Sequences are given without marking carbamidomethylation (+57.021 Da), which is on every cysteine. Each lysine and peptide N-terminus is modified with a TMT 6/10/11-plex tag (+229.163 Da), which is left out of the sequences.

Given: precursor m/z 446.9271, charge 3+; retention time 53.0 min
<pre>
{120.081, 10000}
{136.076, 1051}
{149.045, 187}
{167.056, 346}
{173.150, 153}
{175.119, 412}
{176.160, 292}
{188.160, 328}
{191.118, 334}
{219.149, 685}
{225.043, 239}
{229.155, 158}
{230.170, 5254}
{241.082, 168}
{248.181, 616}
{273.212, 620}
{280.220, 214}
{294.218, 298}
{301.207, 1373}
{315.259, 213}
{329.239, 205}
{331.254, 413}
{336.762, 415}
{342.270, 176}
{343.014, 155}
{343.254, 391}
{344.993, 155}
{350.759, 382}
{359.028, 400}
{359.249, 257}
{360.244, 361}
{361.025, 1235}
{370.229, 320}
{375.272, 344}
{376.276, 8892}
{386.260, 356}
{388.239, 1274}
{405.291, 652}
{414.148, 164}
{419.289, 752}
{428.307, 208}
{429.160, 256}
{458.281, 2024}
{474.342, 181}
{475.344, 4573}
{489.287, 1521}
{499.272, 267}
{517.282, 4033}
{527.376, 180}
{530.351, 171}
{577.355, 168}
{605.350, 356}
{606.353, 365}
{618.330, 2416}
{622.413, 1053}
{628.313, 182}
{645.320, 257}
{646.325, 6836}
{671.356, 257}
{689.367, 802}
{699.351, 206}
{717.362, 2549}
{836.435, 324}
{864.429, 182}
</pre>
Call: ASEEAFVK
Certainty: very high
Other contenders: none found
Mods: only the fixed ones; Elemental formula: C55[13C]8H101N11[15N]2O18; Share of listed intensity explained: 77%; Backbone bonds with an ion: 7 of 7; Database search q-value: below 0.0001; Precursor neutral mass: 1337.759 Da; Order taken from the database: none
Fragment annotation:
<pre>
{120.081, 10000} = imm F
{136.076, 1051} = ?
{149.045, 187} = ?
{167.056, 346} = ?
{173.150, 153} = ?
{175.119, 412} = ?
{176.160, 292} = ?
{188.160, 328} = ?
{191.118, 334} = ?
{219.149, 685} = ?
{225.043, 239} = ?
{229.155, 158} = ?
{230.170, 5254} = cleaved tag
{241.082, 168} = ?
{248.181, 616} = ?
{273.212, 620} = a1
{280.220, 214} = ?
{294.218, 298} = ?
{301.207, 1373} = b1
{315.259, 213} = ?
{329.239, 205} = ?
{331.254, 413} = ?
{336.762, 415} = ?
{342.270, 176} = ?
{343.014, 155} = ?
{343.254, 391} = ?
{344.993, 155} = ?
{350.759, 382} = ?
{359.028, 400} = ?
{359.249, 257} = y1-NH3
{360.244, 361} = a2
{361.025, 1235} = ?
{370.229, 320} = b2-H2O
{375.272, 344} = ?
{376.276, 8892} = y1
{386.260, 356} = ?
{388.239, 1274} = b2
{405.291, 652} = ?
{414.148, 164} = ?
{419.289, 752} = ?
{428.307, 208} = ?
{429.160, 256} = ?
{458.281, 2024} = ?
{474.342, 181} = ?
{475.344, 4573} = y2
{489.287, 1521} = a3
{499.272, 267} = b3-H2O
{517.282, 4033} = b3
{527.376, 180} = ?
{530.351, 171} = ?
{577.355, 168} = ?
{605.350, 356} = ?
{606.353, 365} = ?
{618.330, 2416} = a4
{622.413, 1053} = y3
{628.313, 182} = b4-H2O
{645.320, 257} = ?
{646.325, 6836} = b4
{671.356, 257} = ?
{689.367, 802} = a5
{699.351, 206} = b5-H2O
{717.362, 2549} = b5
{836.435, 324} = a6
{864.429, 182} = b6
</pre>

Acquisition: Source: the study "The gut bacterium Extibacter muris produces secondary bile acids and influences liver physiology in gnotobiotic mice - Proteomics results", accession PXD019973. The origin of the sample is Mus musculus. Experimental condition: material: liver. Enzymatic digestion was performed using trypsin. Instrument for these spectra: Q Exactive HF.